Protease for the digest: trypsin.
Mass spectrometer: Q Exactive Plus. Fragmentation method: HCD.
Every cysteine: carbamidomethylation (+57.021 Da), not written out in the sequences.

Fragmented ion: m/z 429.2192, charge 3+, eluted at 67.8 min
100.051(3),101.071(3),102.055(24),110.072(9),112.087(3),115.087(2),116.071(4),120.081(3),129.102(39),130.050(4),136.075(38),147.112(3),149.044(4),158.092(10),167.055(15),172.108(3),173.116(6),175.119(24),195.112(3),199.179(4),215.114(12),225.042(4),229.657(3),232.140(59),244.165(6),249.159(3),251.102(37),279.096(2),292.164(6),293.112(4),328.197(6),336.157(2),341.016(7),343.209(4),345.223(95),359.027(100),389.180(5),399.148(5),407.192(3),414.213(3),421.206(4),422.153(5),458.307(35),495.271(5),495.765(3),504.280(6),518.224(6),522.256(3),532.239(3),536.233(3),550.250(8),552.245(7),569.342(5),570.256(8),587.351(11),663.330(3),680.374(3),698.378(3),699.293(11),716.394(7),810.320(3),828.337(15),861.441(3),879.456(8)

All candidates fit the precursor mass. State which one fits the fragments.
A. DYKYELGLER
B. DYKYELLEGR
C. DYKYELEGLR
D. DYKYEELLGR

Option D. How many b and y ions match? 9 for A, 10 for B, 11 for C and 15 for D.

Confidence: 99%
Interpreted peaks: 345.22 = y3; 232.14 = y2; 136.08 = Imm-Y; 251.10 = a2; 458.31 = y4; 102.06 = Imm-E; 175.12 = y1; 828.34 = b6; 215.11 = y2-NH3; 699.29 = b5; 587.35 = y5; 158.09 = y1-NH3; 879.46 = y7; 550.25 = internal KYEE; 570.26 = b4; 716.39 = y6; 552.25 = b4-H2O; 328.20 = y3-NH3; 173.12 = y3²⁺; 504.28 = y8²⁺; 292.16 = internal YK; 569.34 = y5-H2O; 422.15 = internal YEE; 389.18 = b3-H2O; 495.27 = y8-H2O²⁺; 293.11 = internal YE; 421.21 = internal KYE; 407.19 = b3; 112.09 = Imm-R-NH3; 810.32 = b6-H2O; 229.66 = y4²⁺; 495.77 = y8-NH3²⁺; 861.44 = y7-H2O; 698.38 = y6-H2O; 279.10 = b2